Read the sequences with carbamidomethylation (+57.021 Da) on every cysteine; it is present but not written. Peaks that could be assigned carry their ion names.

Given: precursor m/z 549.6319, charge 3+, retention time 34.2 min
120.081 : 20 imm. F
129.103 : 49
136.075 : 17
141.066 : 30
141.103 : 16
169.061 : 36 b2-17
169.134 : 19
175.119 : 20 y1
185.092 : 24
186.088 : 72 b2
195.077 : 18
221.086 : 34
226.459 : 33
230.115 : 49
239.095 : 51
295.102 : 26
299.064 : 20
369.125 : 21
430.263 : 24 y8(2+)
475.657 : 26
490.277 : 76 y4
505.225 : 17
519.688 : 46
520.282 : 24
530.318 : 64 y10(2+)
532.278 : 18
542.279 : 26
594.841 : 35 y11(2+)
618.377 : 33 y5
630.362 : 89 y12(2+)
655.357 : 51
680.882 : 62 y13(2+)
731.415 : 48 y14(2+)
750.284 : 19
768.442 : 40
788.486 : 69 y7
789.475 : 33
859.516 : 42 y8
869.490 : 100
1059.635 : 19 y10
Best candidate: ANTTAESLAGLKPAFR
ID confidence: near certain
Modified residues: none; Elemental formula: C72H119N21O23; Bonds covered: 10 of 15

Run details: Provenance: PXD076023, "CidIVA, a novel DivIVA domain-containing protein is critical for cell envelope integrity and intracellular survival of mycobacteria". Cleaved with trypsin. Note that the data were acquired on orbitrap with HCD fragmentation.